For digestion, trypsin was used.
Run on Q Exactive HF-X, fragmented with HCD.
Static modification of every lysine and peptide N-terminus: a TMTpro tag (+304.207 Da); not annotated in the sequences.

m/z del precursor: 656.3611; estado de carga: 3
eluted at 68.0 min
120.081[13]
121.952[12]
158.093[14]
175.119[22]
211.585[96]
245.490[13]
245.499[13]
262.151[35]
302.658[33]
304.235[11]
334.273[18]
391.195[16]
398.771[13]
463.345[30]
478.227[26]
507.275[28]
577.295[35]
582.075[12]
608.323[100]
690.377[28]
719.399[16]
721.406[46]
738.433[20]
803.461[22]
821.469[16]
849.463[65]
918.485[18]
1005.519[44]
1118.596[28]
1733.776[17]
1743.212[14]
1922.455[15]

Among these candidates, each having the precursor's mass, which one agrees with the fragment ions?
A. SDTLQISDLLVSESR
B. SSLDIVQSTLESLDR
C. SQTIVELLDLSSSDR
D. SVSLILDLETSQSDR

A

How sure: 0.99
Peak assignments:
- y1, 175.119
- y2, 262.151
- y3, 391.195
- y4, 478.227
- y5, 577.295
- y6, 690.377
- y7, 803.461
- y8, 918.485
- y9, 1005.519
- y10, 1118.596
- b2, 507.275
- b3, 608.323
- b4, 721.406
- b5, 849.463
- y1-NH3, 158.093
- a5, 821.469